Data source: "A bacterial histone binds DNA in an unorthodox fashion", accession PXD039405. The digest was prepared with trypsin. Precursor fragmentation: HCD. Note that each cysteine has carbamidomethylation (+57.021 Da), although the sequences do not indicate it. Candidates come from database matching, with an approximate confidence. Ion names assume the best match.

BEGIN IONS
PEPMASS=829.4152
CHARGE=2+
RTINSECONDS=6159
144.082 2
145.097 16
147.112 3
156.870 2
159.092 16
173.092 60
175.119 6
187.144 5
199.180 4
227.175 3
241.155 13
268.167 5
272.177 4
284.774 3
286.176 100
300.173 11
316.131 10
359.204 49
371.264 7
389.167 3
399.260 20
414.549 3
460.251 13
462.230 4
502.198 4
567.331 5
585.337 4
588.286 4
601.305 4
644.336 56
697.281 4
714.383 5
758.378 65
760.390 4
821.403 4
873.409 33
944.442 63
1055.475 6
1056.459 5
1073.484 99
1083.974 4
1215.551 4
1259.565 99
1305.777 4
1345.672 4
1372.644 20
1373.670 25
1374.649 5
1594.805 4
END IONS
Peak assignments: 175.12 -> y1 +R, 359.20 -> y3 +PS, 460.25 -> y4 +T, 644.34 -> y6 +PS, 758.38 -> y7 +N, 873.41 -> y8 +D, 944.44 -> y9 +A, 1073.48 -> y10 +E, 1259.57 -> y11 +W, 1372.64 -> y12 +L, 173.09 -> b2 +TA, 286.18 -> b3 +L, 399.26 -> b4 +L, 585.34 -> b5 +W, 714.38 -> b6 +E, 1055.48 -> y10-H2O, 1056.46 -> y10-NH3, 268.17 -> b3-H2O, 567.33 -> b5-H2O, 145.10 -> a2, 371.26 -> a4, 199.18 -> LL-CO internal, 227.18 -> LL internal, 272.18 -> LW-CO internal, 300.17 -> LW internal, 316.13 -> WE internal, 159.09 -> immonium W
What it could be:
1. TALLWEADNPSTPSR: 0.99
Chemical formula: C72H112N20O25 | Precursor error: +3.1 ppm | Bonds covered: 11 of 14 | Taxon: Bdellovibrio bacteriovorus | Observed mass: 1656.816 Da | Residues whose order the peaks leave open: T1-A2, P10-S11, P13-S14